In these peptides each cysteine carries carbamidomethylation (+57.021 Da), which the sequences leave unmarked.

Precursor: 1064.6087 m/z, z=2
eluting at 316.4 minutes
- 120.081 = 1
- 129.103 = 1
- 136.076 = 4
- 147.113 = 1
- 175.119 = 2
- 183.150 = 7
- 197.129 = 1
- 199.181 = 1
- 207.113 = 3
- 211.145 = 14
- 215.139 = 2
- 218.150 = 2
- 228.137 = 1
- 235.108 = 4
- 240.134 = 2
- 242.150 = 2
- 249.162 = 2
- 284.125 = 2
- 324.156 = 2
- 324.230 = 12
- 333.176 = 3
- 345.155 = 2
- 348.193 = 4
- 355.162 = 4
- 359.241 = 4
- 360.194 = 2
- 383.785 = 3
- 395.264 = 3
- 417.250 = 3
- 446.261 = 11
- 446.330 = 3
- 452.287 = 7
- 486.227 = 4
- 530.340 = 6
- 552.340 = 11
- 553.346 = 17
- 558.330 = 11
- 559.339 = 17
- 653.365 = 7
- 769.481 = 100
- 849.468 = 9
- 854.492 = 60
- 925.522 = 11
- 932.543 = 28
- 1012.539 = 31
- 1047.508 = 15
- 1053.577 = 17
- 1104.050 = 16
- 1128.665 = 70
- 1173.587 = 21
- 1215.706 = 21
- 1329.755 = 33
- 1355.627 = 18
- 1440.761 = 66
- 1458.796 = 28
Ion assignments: 147.113 (y1), 218.150 (y2), 333.176 (y3), 446.261 (y4), 559.339 (y5), 769.481 (y7), 932.543 (y8), 1128.665 (y10), 1215.706 (y11), 1329.755 (y12), 235.108 (b2), 348.193 (b3), 558.330 (b5), 129.103 (y1-H2O), 1440.761 (y13-NH3), 207.113 (a2), 183.150 (LP-CO internal), 197.129 (PV internal), 211.145 (LP internal), 242.150 (IQ internal), 324.230 (LPL internal), 360.194 (PVY internal), 452.287 (PLIQ internal), 552.340 (PLILD internal), 653.365 (PLIQNS internal), 136.076 (imm. Y)
Likeliest peptide: AYLPLIQNSPVYPLILDAK [firm]
Formula: C102H162N22O27 | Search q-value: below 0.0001 | Protein's organism: Toxoplasma gondii | Observed mass: 2127.203 Da | Residues whose order the peaks leave open: A1-Y2, P4-L5, I6-Q7, P10-V11, P13-L14

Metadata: The study covers Homo sapiens and Toxoplasma gondii RH. Enzyme: trypsin. Mass spectrometer: Q Exactive HF.